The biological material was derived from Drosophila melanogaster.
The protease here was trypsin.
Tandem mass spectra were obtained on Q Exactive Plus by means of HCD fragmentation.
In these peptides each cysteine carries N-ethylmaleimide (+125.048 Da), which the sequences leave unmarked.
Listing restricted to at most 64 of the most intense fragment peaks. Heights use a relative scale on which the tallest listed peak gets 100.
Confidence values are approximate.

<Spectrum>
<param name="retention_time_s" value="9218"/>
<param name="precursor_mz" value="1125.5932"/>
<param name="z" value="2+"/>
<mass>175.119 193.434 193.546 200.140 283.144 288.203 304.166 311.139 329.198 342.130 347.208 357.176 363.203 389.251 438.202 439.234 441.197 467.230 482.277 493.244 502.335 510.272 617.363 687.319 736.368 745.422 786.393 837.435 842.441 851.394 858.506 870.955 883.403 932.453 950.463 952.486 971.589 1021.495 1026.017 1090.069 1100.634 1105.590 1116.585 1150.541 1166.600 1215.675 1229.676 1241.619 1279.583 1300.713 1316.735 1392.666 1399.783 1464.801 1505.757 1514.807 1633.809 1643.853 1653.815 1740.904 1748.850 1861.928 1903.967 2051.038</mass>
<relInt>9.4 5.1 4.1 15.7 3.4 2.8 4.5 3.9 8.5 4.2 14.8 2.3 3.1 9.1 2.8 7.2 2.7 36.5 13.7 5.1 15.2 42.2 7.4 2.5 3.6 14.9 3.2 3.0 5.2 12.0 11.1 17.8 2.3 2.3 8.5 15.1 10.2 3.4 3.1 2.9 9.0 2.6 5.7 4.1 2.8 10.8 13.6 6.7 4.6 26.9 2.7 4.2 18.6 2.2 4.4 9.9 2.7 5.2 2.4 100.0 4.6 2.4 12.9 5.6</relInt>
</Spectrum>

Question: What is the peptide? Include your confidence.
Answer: AKFYPEDVAEELIQDITLR (prob. 99%)

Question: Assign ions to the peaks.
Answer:
175.119: y1
288.203: y2
389.251: y3
502.335: y4
617.363: y5
745.422: y6
858.506: y7
971.589: y8
1100.634: y9
1229.676: y10
1300.713: y11
1399.783: y12
1514.807: y13
1643.853: y14
1740.904: y15
870.955: y15^2
1903.967: y16
952.486: y16^2
2051.038: y17
1026.017: y17^2
1090.069: y18^2
200.140: b2
347.208: b3
510.272: b4
736.368: b6
851.394: b7
950.463: b8
1021.495: b9
1150.541: b10
1279.583: b11
1392.666: b12
1505.757: b13
1633.809: b14
1748.850: b15
1861.928: b16
329.198: b3-H2O
493.244: b4-NH3
932.453: b8-H2O
482.277: a4
1116.585: p-H2O^2
283.144: internal-FY-CO
311.139: internal-FY
342.130: internal-PED
357.176: internal-IQD
439.234: internal-KFY
441.197: internal-PEDV

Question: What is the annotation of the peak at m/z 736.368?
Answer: m/z 736.368 is identified as b6, representing the first 6 residues (AKFYPE), charge 1+.